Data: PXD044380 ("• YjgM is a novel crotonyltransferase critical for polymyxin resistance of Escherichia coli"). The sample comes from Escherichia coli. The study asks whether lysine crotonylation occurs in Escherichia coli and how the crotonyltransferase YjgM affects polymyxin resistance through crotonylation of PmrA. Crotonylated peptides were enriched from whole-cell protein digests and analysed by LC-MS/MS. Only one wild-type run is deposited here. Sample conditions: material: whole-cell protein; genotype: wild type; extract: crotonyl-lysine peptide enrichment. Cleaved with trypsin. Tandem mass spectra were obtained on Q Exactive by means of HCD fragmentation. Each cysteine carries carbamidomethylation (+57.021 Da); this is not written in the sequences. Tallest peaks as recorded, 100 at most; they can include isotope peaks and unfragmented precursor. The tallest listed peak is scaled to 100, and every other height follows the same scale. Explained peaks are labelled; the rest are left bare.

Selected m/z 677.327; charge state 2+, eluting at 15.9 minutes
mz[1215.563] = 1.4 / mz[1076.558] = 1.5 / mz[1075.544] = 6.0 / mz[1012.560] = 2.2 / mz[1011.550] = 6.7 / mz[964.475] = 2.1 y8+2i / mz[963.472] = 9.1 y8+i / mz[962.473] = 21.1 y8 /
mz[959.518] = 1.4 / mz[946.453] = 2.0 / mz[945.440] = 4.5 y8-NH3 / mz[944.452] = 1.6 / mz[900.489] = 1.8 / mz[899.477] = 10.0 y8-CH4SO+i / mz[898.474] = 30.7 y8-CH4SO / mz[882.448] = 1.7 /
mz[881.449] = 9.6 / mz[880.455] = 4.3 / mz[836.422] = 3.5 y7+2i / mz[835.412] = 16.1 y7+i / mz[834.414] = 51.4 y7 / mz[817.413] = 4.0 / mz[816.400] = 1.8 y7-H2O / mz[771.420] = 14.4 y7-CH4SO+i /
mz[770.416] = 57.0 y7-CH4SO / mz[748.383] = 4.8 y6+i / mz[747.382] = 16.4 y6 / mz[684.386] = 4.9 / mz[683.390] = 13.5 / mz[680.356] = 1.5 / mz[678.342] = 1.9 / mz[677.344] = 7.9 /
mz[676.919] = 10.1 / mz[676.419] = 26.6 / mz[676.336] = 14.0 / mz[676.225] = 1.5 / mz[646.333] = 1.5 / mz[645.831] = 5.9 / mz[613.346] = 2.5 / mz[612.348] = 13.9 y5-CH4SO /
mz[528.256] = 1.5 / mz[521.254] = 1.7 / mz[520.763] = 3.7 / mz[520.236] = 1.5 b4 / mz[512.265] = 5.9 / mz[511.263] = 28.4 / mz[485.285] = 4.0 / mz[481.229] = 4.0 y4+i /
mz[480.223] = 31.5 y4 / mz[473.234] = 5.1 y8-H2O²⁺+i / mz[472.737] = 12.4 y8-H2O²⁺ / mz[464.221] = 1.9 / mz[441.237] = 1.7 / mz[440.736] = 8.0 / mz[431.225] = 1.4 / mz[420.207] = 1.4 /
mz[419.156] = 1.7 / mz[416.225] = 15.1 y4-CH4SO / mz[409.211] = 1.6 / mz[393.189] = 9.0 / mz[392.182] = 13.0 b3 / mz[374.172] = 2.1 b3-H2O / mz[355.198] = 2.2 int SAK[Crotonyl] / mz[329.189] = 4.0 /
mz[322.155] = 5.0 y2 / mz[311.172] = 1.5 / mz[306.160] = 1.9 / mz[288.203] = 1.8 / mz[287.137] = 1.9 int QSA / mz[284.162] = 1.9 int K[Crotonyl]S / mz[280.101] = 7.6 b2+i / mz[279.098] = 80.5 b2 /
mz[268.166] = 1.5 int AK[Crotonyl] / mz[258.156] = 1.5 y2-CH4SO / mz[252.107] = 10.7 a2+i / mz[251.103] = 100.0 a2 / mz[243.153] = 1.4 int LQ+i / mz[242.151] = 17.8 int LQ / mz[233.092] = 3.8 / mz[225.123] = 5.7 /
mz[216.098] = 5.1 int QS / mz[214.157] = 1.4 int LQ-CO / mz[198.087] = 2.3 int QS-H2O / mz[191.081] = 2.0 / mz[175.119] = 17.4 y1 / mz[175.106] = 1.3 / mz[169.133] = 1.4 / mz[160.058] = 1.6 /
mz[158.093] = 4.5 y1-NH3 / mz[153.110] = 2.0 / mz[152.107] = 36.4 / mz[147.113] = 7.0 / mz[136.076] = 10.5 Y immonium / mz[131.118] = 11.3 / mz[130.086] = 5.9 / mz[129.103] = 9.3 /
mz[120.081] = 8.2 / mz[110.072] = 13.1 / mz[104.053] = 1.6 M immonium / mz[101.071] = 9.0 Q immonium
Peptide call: DYLQSAK[Crotonyl]SAM[Oxidation]R
Confidence in the match: 99%
Modifications: crotonylation on K7 and oxidation on M10 | Monoisotopic mass: 1352.6395 Da | Bond coverage: 7 of 10 | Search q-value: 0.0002 | Protein's organism: Escherichia coli | Neutral mass: 1352.639 Da | Order taken from the database: D1-Y2, A6-K7, S8-A9